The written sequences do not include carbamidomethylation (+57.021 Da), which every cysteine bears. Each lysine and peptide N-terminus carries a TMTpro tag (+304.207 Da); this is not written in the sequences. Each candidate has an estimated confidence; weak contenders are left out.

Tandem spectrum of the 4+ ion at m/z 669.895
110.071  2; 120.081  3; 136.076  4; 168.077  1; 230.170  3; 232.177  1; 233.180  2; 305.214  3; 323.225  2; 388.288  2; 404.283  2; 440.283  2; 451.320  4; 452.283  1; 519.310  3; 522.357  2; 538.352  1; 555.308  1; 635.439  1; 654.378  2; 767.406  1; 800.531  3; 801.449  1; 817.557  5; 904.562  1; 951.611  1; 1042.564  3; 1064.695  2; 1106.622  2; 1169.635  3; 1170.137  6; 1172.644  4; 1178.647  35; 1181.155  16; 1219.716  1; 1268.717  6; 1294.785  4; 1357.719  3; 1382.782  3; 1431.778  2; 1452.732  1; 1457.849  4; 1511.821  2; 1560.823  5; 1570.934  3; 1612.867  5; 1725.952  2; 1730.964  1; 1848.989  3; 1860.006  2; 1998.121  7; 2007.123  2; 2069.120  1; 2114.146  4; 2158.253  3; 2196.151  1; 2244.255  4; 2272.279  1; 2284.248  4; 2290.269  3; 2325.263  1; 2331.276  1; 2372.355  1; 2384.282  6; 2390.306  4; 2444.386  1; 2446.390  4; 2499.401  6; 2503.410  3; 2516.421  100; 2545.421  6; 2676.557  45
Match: VDKITEYLCEPLRK 0.90
Molecular formula: C102[13C]21H205N23[15N]6O33S
Monoisotopic mass: 2675.5502 Da
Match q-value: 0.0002
Peak identities:
| m/z | ion |
|---|---|
| 136.076 | Y immonium |
| 305.214 | whole tag |
| 404.283 | b1 |
| 451.320 | y1 |
| 519.310 | b2 |
| 800.531 | y4-NH3 |
| 817.557 | y4 |
| 951.611 | b3 |
| 1064.695 | b4 |
| 1106.622 | y6 |
| 1219.716 | y7 |
| 1294.785 | b6 |
| 1382.782 | y8 |
| 1457.849 | b7 |
| 1511.821 | y9 |
| 1570.934 | b8 |
| 1612.867 | y10 |
| 1725.952 | y11 |
| 1730.964 | b9 |
| 1860.006 | b10 |
| 2158.253 | y12 |
| 2676.557 | precursor |

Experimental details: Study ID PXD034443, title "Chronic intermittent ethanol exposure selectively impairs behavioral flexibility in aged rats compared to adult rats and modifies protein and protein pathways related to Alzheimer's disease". Derived from Rattus norvegicus. Experimental condition: material: hippocampus; time: aged (70 weeks old at start); tmt mix: ethanol gavage and water gavage rats; fraction: 16. Enzymatic digestion was performed using trypsin. Instrument: Q Exactive HF.